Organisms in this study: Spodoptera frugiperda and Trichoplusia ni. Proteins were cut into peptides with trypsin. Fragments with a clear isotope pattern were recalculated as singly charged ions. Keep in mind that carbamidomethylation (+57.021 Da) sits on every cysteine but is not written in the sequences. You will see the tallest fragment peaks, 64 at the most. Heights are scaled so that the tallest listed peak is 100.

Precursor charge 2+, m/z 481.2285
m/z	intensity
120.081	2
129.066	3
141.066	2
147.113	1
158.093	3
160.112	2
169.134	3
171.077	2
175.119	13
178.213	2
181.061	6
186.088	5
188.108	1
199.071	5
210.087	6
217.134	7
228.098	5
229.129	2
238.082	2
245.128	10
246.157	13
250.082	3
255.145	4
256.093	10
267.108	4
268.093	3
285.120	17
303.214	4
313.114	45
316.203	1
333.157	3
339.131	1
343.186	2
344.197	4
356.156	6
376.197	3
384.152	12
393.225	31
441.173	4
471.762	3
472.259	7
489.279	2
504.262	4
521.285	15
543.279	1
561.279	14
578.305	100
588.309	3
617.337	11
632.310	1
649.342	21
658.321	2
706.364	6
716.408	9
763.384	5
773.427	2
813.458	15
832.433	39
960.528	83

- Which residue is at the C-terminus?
  Residue: arginine (R).

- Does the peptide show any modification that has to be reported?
  Yes: cyclisation to pyroglutamate on the N-terminus.

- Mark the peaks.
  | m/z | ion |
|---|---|
| 175.119 | y1 +R |
| 246.157 | y2 +A |
| 393.225 | y3 +F |
| 521.285 | y4 +Q |
| 578.305 | y5 +G |
| 649.342 | y6 +A |
| 706.364 | y7 +G |
| 763.384 | y8 +G |
| 199.071 | b2 +(-17.03)-QS |
| 256.093 | b3 +G |
| 313.114 | b4 +G |
| 384.152 | b5 +A |
| 441.173 | b6 +G |
| 158.093 | y1-NH3 |
| 229.129 | y2-NH3 |
| 376.197 | y3-NH3 |
| 504.262 | y4-NH3 |
| 561.279 | y5-NH3 |
| 632.310 | y6-NH3 |
| 181.061 | b2-H2O |
| 238.082 | b3-H2O |
| 171.077 | a2 |
| 228.098 | a3 |
| 285.120 | a4 |
| 356.156 | a5 |
| 129.066 | int. GA |
| 186.088 | int. GQ |
| 333.157 | int. GQF |
| 120.081 | Imm-F |

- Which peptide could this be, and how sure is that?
  (-17.03)-QSGGAGQFAR
Estimated probability: 99%
Lower-ranked matches: none close